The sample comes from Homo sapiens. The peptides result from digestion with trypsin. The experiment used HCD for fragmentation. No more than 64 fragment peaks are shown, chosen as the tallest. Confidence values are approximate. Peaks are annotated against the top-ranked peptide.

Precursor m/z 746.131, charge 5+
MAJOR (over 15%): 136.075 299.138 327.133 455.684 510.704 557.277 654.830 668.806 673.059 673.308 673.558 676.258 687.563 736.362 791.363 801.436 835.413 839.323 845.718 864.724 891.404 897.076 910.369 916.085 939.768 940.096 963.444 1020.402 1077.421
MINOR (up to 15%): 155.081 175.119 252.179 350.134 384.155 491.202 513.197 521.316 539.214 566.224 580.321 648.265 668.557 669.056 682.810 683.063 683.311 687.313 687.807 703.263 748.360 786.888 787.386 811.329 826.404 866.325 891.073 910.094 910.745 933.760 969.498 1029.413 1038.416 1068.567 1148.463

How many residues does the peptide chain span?
A total of 33 residues.

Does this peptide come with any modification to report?
Yes, the peptide is modified: deamidation on N16.

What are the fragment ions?
y1 +R = 175.119, y6 = 801.436, y11^2 = 654.830, y12^2 +Y = 736.362, y13^2 +T = 786.888, y14^2 +P = 835.413, y14^3 = 557.277, y21^3 = 791.363, y22^3 +Y = 845.718, y23^3 +G = 864.724, y24^3 +P = 897.076, y25^3 +G = 916.085, y26^3 +A = 939.768, y27^3 +A = 963.444, b2 +YY = 327.133, b4 +EG = 513.197, b5 +Y = 676.258, b6 +Y = 839.323, b7 +A = 910.369, b9 +AG = 1038.416, b19^2 = 1029.413, y14-H2O^2 = 826.404, b9-H2O = 1020.402, a2 = 299.138, a5 = 648.265, a6 = 811.329, internal GP = 155.081, internal YEG = 350.134, internal GYY = 384.155, Imm-Y = 136.075, y13^2 iso1 = 787.386, y26^3 iso1 = 940.096

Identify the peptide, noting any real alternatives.
YYEGYYAAGPGYGGRN(deam)DSDPTYGQQGHPNTWKR (90%) / YYEGYYAAGPGYGGRNDSDPTYGQQGHPNTWKR picked at isotope +1 (10%)